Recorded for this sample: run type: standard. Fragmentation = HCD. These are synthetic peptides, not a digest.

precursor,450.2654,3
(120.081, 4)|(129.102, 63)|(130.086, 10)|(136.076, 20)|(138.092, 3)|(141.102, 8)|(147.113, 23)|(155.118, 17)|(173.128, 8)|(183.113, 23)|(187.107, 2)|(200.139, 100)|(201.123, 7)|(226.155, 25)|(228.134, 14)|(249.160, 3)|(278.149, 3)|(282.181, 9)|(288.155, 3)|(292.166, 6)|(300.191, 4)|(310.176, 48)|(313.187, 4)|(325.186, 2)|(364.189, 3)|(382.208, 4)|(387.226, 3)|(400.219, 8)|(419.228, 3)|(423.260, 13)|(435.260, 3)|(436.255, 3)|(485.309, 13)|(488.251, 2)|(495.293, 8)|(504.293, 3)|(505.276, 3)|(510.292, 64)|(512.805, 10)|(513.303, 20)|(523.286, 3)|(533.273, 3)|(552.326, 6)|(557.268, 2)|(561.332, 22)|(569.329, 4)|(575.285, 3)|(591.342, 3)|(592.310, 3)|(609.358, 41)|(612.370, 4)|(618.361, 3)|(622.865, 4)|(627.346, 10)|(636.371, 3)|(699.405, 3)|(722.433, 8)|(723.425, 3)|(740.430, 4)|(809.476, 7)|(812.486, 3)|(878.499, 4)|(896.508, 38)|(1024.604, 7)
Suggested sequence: NLPKSSIVSLYK
Estimated confidence: 0.99
Not ruled out: none
PTMs: none
Elemental formula: C62H105N15O18
Calculated mass: 1347.7762 Da
Mass error: -1.4 ppm
Intensity explained: 84%
Precursor neutral mass: 1347.774 Da
Stretches of unproven order: N1-L2
Explained peaks:
  129.102 y(1)-H2O
  130.086 y(1)-NH3
  136.076 imm(Y)
  147.113 y(1)
  173.128 internal SI-CO
  183.113 internal SI-H2O
  187.107 internal VS
  200.139 a(2)
  201.123 internal SI
  226.155 internal PK
  228.134 b(2)
  282.181 internal SIV-H2O
  288.155 internal SSI
  292.166 y(2)-H2O
  300.191 internal SIV
  310.176 y(2)
  313.187 internal PKS
  325.186 b(3)
  364.189 internal SLY
  387.226 internal SSIV
  400.219 internal PKSS
  423.260 y(3)
  436.255 b(4)-NH3
  504.293 y(9)-NH3 2+
  510.292 y(4)
  512.805 y(9) 2+
  513.303 internal PKSSI
  523.286 b(5)-NH3
  552.326 y(10)-H2O 2+
  561.332 y(10) 2+
  609.358 y(5)
  612.370 internal PKSSIV
  627.346 b(6)
  740.430 b(7)
  809.476 y(7)
  878.499 y(8)-H2O
  896.508 y(8)
  1024.604 y(9)